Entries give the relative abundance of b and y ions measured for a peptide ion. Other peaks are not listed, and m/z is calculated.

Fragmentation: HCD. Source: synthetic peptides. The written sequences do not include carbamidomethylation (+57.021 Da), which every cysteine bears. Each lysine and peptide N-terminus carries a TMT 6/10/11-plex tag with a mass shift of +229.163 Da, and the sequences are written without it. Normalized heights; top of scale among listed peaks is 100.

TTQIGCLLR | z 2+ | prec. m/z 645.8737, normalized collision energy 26
175.1190 100 y1+
288.2030 9 y2+
331.2179 45 b1+
432.2656 9 b2+
560.3242 36 b3+
673.4082 27 b4+
730.4297 18 b5+
731.4233 27 y6+
859.4818 18 y7+
890.4603 45 b6+
960.5295 55 y8+
1003.5444 55 b7+
1116.6284 64 b8+

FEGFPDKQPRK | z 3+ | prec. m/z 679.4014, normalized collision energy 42
315.2184 8 y3++
376.2757 69 y1+
377.2386 32 b1+
379.2477 20 y4++
506.2812 40 b2+
557.8767 100 y5++
563.3027 35 b3+
629.4296 18 y3+
640.3580 5 b7++
663.9165 24 y7++
704.3873 7 b8++
710.3711 27 b4+
757.4882 14 y4+
765.9615 17 y9++
830.4828 10 y10++
922.4508 38 b6+
1114.7461 6 y5+
1326.8258 9 y7+

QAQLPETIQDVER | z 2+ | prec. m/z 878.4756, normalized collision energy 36
175.1190 47 y1+
304.1616 6 y2+
358.2288 65 b1+
403.2299 61 y3+
429.2659 42 b2+
518.2569 8 y4+
557.3245 100 b3+
646.3155 6 y5+
670.4086 66 b4+
759.3995 5 y6+
767.4613 1 b5+
860.4472 21 y7+
896.5039 12 b6+
989.4898 4 y8+
997.5516 13 b7+
1086.5426 68 y9+
1110.6356 5 b8+
1199.6266 18 y10+
1238.6942 2 b9+
1327.6852 10 y11+
1353.7212 8 b10+
1398.7223 26 y12+
1452.7896 1 b11+
1581.8322 7 b12+

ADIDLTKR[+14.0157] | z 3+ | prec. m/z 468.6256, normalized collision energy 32
189.1346 15 y1+
273.6999 1 y2++
301.2073 3 b1+
324.2237 1 y3++
380.7657 100 y4++
416.2343 19 b2+
438.2792 2 y5++
494.8213 21 y6++
529.3184 3 b3+
552.3347 3 y7++
608.3711 11 b7++
644.3453 44 b4+
757.4293 2 b5+

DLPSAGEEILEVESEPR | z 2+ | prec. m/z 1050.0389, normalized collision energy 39
175.1190 8 y1+
272.1717 63 y2+
345.1971 100 b1+
401.2143 2 y3+
458.2812 39 b2+
488.2463 16 y4+
555.3340 4 b3+
617.2889 4 y5+
642.3660 9 b4+
713.4031 7 b5+
716.3574 12 y6+
770.4246 5 b6+
821.4020 2 y15++
845.4000 4 y7+
899.4672 8 b7+
958.4840 6 y8+
1028.5098 18 b8+
1071.5681 7 y9+
1141.5939 9 b9+
1200.6107 5 y10+
1254.6779 4 b10+
1329.6532 2 y11+
1383.7205 5 b11+
1386.6747 9 y12+
1457.7118 5 y13+
1482.7889 1 b12+
1544.7439 5 y14+
1611.8315 3 b13+
1641.7966 21 y15+
1754.8807 6 y16+

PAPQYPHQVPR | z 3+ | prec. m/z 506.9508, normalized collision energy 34
175.1190 21 y1+
272.1717 19 y2+
318.6824 39 y5++
367.2088 80 y6++
371.2401 16 y3+
398.2601 73 b2+
448.7405 5 y7++
495.3128 3 b3+
499.2987 50 y4+
510.7769 11 b7++
561.2961 11 y9++
574.8062 14 b8++
623.3714 100 b4+
636.3576 41 y5+
672.8668 2 b10++
733.4104 96 y6+
786.4348 46 b5+
896.4737 12 y7+
1121.5851 2 y9+

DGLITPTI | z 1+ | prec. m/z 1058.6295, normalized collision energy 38
233.1496 3 y2+
330.2024 6 y3+
345.1971 19 b1+
402.2186 39 b2+
431.2500 2 y4+
515.3027 100 b3+
628.3867 47 b4+
729.4344 18 b5+
927.5349 1 b7+

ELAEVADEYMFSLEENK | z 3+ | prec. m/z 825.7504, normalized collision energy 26
376.2757 23 y1+
490.3187 51 y2+
548.2978 9 y7++
619.3613 60 y3+
672.3766 16 b4+
748.4039 100 y4+
771.4450 25 b5+
842.4821 17 b6+
861.4879 31 y5+
948.5200 45 y6+
957.5090 13 b7+
1086.5516 52 b8+
1095.5884 19 y7+
1226.6288 6 y8+
1249.6150 30 b9+
1380.6554 8 b10+

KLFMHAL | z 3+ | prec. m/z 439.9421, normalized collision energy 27
132.1019 6 y1+
203.1390 11 y2+
340.1979 2 y3+
350.7597 2 b2++
424.2939 21 b3++
489.8142 100 b4++
558.3436 37 b5++
593.8622 4 b6++
978.6211 2 b4+

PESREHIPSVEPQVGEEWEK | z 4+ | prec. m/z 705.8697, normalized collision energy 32
346.2025 5 y3++
376.2757 52 y1+
456.2656 2 b2+
483.2538 2 b6++
497.5982 8 b11+++
505.3183 61 y2+
529.9492 9 b12+++
539.7958 13 b7++
553.2900 2 y7++
572.6353 9 b13+++
588.3221 3 b8++
605.6581 4 b14+++
631.8382 6 b9++
665.8456 6 y9++
667.6795 3 b16+++
681.3724 19 b10++
691.3976 52 y3+
745.8937 100 b11++
794.4200 7 b12++
820.4402 18 y4+
858.4493 77 b13++
907.9836 16 b14++
936.4943 9 b15++
949.4828 7 y5+
1001.0156 9 b16++
1006.5043 16 y6+
1065.5369 13 b17++
1078.5842 6 b7+
1105.5728 6 y7+

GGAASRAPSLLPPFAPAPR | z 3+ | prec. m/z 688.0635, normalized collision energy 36
175.1190 13 y1+
256.1530 2 y5++
272.1717 9 y2+
287.1917 2 b1+
344.2131 2 b2+
365.2139 37 b6++
378.2136 9 y7++
400.7325 11 b7++
415.2502 3 b3+
426.7400 45 y8++
440.2616 16 y4+
486.2874 8 b4+
492.7748 9 b9++
511.2987 9 y5+
549.3169 30 b10++
573.3194 5 b5+
605.8589 68 b11++
654.3853 18 b12++
658.3671 7 y6+
667.3850 3 y13++
702.9117 4 b13++
729.4205 2 b6+
755.4199 35 y7+
776.4459 29 b14++
788.9515 2 y15++
800.4576 2 b7+
811.9644 47 b15++
824.4701 3 y16++
852.4727 100 y8+
859.9886 3 y17++
860.4908 8 b16++
888.4994 6 y18++
896.0094 18 b17++
944.5358 8 b18++
965.5567 14 y9+
1078.6407 5 y10+
1097.6265 6 b10+
1165.6729 6 y11+
1210.7106 25 b11+
1262.7256 26 y12+
1333.7627 15 y13+

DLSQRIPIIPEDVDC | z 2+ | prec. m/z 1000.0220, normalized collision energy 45
179.0485 47 y1+
294.0754 34 y2+
345.1971 100 b1+
458.2812 45 b2+
520.3085 42 b7++
545.3132 46 b3+
576.8505 28 b8++
633.3926 9 b9++
673.3718 29 b4+
734.2662 6 y6+
746.4402 4 b11++
803.9537 9 b12++
829.4730 19 b5+
942.5570 3 b6+
1039.6097 2 b7+
1152.6938 7 b8+

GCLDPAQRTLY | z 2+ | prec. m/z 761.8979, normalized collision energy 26
671.3610 10 b10++
675.3333 95 b4+
680.3726 10 y5+
848.4625 100 y7+

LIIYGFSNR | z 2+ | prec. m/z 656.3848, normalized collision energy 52
175.1190 43 y1+
289.1619 8 y2+
343.2543 100 b1+
376.1939 6 y3+
456.3383 70 b2+
523.2623 2 y4+
569.4224 32 b3+
580.2838 5 y5+
732.4857 7 b4+
743.3471 4 y6+
789.5072 8 b5+
856.4312 3 y7+
969.5153 2 y8+